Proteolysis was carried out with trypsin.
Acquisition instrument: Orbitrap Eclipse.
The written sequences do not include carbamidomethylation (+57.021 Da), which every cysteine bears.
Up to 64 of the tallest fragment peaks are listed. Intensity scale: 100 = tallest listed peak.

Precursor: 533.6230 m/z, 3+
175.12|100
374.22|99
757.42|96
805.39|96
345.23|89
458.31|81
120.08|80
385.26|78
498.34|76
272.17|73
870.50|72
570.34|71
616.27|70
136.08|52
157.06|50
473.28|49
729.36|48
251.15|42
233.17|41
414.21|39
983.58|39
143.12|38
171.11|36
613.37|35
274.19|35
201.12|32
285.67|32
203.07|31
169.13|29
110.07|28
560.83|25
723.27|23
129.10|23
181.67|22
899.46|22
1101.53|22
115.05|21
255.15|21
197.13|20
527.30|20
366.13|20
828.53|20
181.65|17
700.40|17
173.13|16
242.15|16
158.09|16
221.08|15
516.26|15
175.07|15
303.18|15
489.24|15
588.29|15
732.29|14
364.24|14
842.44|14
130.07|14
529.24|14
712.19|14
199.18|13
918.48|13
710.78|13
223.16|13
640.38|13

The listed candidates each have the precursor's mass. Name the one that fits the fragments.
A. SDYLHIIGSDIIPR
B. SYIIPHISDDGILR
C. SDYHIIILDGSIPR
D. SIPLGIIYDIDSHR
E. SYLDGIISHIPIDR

A

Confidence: 99%
What each peak is:
- 110.07: imm(H)
- 136.08: imm(Y)
- 143.12: IG-CO internal
- 158.09: y1-NH3
- 171.11: IG internal
- 175.07: a2
- 175.12: y1
- 203.07: b2
- 223.16: LH-CO internal
- 251.15: LH internal
- 255.15: y2-NH3
- 272.17: y2
- 364.24: LHI internal
- 366.13: b3
- 385.26: y3
- 414.21: YLH internal
- 498.34: y4
- 527.30: YLHI internal
- 529.24: DYLH internal
- 560.83: y10^2
- 613.37: y5
- 616.27: b5
- 700.40: y6
- 729.36: b6
- 757.42: y7
- 842.44: b7
- 870.50: y8
- 899.46: b8
- 983.58: y9
- 1101.53: b10